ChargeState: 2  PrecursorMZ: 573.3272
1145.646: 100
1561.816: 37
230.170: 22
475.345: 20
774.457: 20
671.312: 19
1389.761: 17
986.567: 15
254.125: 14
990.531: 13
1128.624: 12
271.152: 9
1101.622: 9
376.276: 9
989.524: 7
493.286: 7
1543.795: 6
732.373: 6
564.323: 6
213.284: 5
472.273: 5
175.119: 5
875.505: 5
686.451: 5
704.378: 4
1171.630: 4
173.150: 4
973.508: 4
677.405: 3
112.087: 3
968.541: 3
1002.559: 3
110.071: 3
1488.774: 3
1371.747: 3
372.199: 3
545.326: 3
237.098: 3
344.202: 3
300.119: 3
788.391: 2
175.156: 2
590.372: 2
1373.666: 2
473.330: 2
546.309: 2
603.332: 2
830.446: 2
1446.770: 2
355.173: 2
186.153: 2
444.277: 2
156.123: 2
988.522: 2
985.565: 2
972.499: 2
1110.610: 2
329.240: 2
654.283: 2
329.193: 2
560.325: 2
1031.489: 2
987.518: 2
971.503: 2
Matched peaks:
ion	m/z
imm. R-NH3	112.09
tag ion	230.17
b2-NH3	254.13
b2	271.15
internal PSD	300.12
a3	344.20
b3-NH3	355.17
b3	372.20
y1	376.28
y2	475.35
p-H2O 2+	564.32
y3	590.37
b6-NH3	654.28
b6	671.31
y4	677.41
y5	774.46
y6	875.51
p	1145.65
Peptide candidates:
- NRTPSDVK(tmt) - 0.99
PTMs: a TMT 6/10/11-plex tag on K8; Elemental formula: C45[13C]4H85N14[15N]O16; Theoretical neutral mass: 1144.6403 Da; Intensity explained: 52%; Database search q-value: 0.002; Precursor neutral mass: 1144.640 Da

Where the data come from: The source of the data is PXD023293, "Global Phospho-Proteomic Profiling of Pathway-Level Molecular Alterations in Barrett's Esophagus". The sample was prepared from Homo sapiens. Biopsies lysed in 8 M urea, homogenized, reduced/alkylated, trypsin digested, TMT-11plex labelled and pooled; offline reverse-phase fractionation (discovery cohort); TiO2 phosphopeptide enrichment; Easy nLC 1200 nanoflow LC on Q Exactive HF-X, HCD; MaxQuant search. Recorded for this sample: material: esophageal biopsy; multiplexed: Barrett's esophagus, paired adjacent normal and non-Barrett's control biopsies. Cleavage enzyme: trypsin. Spectrometer: Q Exactive HF-X. The peak lists were processed by MaxQuant, which moves fragments of known charge to their 1+ m/z.